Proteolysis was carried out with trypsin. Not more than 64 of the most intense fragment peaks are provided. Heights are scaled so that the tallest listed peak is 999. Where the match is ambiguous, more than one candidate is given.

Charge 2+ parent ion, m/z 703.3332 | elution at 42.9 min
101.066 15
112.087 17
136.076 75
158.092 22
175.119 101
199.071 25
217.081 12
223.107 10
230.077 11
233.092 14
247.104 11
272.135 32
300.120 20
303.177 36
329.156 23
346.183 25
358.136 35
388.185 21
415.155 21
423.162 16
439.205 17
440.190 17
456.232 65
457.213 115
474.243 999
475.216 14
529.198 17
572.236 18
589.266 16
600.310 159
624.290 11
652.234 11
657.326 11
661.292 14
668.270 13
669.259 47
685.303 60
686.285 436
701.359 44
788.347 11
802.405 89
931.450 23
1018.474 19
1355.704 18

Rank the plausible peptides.
* [-17.0265]-QLYSETTPAEQR (very high, 99%)

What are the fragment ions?
112.087: imm(R-NH3)
136.076: imm(Y)
158.092: y1-NH3
175.119: y1
303.177: y2
388.185: b3
457.213: b4-H2O
475.216: b4
600.310: y5
701.359: y6
788.347: b7-H2O
802.405: y7
931.450: y8
1018.474: y9

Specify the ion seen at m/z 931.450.
Assignment for m/z 931.450: y8, i.e. the last 8 residues (ETTPAEQR), charge 1+.